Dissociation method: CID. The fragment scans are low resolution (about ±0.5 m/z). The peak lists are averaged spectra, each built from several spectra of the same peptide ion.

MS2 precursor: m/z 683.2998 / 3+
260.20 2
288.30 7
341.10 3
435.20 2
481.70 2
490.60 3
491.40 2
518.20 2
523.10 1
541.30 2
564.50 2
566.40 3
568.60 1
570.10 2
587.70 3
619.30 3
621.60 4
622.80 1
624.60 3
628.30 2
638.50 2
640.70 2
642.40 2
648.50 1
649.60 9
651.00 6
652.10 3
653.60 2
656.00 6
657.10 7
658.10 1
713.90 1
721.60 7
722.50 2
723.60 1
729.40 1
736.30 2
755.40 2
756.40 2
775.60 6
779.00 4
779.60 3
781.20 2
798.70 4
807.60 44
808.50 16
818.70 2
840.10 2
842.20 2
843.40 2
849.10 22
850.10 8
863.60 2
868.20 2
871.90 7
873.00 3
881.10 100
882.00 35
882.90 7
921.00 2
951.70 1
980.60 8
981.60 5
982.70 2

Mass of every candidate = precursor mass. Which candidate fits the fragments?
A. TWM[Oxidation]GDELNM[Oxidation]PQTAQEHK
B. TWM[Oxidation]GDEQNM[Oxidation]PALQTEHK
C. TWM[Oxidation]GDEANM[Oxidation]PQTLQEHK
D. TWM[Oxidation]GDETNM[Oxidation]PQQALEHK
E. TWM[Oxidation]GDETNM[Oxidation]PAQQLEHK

Selected: C, TWM[Oxidation]GDEANM[Oxidation]PQTLQEHK. Looking at matched b and y ions, we get 11 for A, 11 for B, 16 for C, 9 for D and 9 for E.

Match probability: 99%
Assignments: y6 755.40 | y8 +PQ 980.60 | y9++ +M[Oxidation] 564.50 | y10++ +N 621.60 | y11++ +A 657.10 | y12++ +E 721.60 | y13++ +D 779.00 | y14++ +G 807.60 | y15++ +M[Oxidation] 881.10 | y16+++ +W 649.60 | b2 +TW 288.30 | b14++ 818.70 | a2 260.20 | y8 isotope 981.60